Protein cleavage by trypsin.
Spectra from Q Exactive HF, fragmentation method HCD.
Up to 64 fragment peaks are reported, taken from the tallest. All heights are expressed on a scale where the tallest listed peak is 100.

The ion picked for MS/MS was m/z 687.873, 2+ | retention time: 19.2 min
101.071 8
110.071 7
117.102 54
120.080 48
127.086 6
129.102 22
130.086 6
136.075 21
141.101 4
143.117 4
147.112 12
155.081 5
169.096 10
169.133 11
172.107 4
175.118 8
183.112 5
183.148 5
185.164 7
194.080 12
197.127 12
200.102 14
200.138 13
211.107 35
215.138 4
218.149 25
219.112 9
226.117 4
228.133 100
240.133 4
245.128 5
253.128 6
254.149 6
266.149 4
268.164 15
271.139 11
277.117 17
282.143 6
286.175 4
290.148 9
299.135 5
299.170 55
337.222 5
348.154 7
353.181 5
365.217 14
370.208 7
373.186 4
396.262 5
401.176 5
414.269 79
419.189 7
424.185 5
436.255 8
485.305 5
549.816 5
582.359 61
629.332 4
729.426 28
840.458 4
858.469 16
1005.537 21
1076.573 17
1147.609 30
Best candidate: VQAAFEFPAPVAK
Match probability: 0.99
Mods: none | Elemental formula: C66H99N15O17 | Calculated monoisotopic mass: 1373.7343 Da | Explained intensity: 80%
Marked peaks: [(101.07, "Q immonium"), (120.08, "F immonium"), (129.10, "y1-H2O+"), (130.09, "y1-NH3+"), (141.10, "internal PA-CO"), (147.11, "y1+"), (169.10, "internal PA"), (169.13, "internal PV-CO"), (172.11, "internal QA-CO"), (197.13, "internal PV"), (200.10, "internal QA"), (200.14, "a2+"), (211.11, "b2-NH3+"), (218.15, "y2+"), (219.11, "internal AF"), (228.13, "b2+"), (245.13, "internal FP"), (266.15, "internal PAP"), (268.16, "internal APV"), (271.14, "internal QAA"), (277.12, "internal FE"), (282.14, "b3-NH3+"), (290.15, "internal AAF"), (299.17, "b3+"), (348.15, "internal AFE"), (353.18, "b4-NH3+"), (365.22, "y7++"), (370.21, "b4+"), (414.27, "y4+"), (419.19, "internal AAFE"), (424.19, "internal FEF"), (436.26, "internal PAPVA"), (485.31, "y5+"), (582.36, "y6+"), (629.33, "y12-H2O++"), (729.43, "y7+"), (840.46, "y8-H2O+"), (858.47, "y8+"), (1005.54, "y9+"), (1076.57, "y10+"), (1147.61, "y11+")]